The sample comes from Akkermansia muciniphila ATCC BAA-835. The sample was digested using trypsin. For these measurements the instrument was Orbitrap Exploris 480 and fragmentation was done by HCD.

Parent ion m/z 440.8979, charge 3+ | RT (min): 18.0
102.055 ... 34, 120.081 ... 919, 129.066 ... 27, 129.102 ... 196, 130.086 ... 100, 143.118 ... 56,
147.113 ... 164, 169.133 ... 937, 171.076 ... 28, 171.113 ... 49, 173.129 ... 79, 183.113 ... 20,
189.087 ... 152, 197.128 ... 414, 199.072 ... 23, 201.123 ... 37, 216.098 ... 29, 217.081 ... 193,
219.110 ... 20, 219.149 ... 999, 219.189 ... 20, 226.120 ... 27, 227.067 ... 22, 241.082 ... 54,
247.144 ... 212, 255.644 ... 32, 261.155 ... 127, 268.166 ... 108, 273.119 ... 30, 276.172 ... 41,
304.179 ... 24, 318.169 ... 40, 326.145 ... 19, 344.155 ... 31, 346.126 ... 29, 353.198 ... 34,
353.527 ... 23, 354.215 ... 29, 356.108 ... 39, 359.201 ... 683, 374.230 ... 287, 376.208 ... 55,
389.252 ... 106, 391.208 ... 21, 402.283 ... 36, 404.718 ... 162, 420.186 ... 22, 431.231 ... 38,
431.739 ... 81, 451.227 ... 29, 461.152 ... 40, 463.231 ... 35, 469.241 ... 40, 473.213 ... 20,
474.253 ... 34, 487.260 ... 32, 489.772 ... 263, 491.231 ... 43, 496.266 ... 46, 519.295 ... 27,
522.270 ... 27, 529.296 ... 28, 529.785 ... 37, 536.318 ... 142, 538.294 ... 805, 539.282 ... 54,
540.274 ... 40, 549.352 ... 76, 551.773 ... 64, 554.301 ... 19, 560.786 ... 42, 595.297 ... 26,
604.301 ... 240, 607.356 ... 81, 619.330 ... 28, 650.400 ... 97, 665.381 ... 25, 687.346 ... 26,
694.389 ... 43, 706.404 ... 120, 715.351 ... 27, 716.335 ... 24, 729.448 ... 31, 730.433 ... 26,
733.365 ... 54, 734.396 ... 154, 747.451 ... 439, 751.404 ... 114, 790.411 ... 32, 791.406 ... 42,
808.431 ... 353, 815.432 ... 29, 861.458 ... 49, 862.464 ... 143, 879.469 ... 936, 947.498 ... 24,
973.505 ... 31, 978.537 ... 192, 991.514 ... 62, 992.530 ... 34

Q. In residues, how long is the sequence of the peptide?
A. It contains 11 residues.

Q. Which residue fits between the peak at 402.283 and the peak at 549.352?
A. Observed difference: 147.069. Matching residue: phenylalanine (F). Residue mass: 147.068.

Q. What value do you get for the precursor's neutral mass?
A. First m/z − 1.00728, then × 3: 1319.672 Da.

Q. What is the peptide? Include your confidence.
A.
1. LSEEDPTFRVK - 99%

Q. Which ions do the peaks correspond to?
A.
120.08  F immonium
747.45  y6
374.23  y6(2+)
604.30  y10(2+)
129.10  y1-18
147.11  y1
130.09  y1-17
650.40  y5
431.74  y7(2+)
173.13  a2
549.35  y4
551.77  y9-18(2+)
991.51  y8
496.27  y8(2+)
560.79  y9(2+)
461.15  int SEED
201.12  b2
402.28  y3
102.06  E immonium
487.26  y8-18(2+)
729.45  y6-18
973.51  y8-18
346.13  int SEE
730.43  y6-17
595.30  y10-18(2+)
183.11  b2-18
Further peaks fit a co-eluting peptide: FVPVAGGSAFKNK, charge 3, m/z 441.25; its peaks: b2 247.14, y2 261.16, y3 389.25, y4 536.32, y5 607.36, y6 694.39, y8 808.43, y9 879.47, y10 978.54